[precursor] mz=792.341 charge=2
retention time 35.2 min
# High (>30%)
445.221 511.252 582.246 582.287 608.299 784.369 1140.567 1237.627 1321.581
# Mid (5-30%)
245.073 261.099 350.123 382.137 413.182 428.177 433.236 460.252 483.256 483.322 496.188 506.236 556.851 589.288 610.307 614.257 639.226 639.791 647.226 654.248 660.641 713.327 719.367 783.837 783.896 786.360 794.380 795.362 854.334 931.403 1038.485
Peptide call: APDAGVAMAM(ox)YNLDE (70%)
Neutral mass: 1582.667 Da
Annotation: {"b6": 511.252, "b7": 582.287, "b8": 713.327, "b9": 784.369, "b10": 931.403, "b13": 1321.581, "y2-H2O": 245.073, "y7-NH3": 854.334, "a6": 483.256, "p-NH3 2+": 783.837, "internal MAM(ox)": 350.123, "internal AM(ox)YN": 496.188}

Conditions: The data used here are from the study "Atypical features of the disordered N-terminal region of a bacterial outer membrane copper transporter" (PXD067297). The sample material stems from Caulobacter vibrioides NA1000. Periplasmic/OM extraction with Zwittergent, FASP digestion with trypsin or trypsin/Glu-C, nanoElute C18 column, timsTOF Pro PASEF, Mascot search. Recorded for this sample: strain: NA1000; medium: PYE. Digestion: trypsin. Recorded on timsTOF Pro.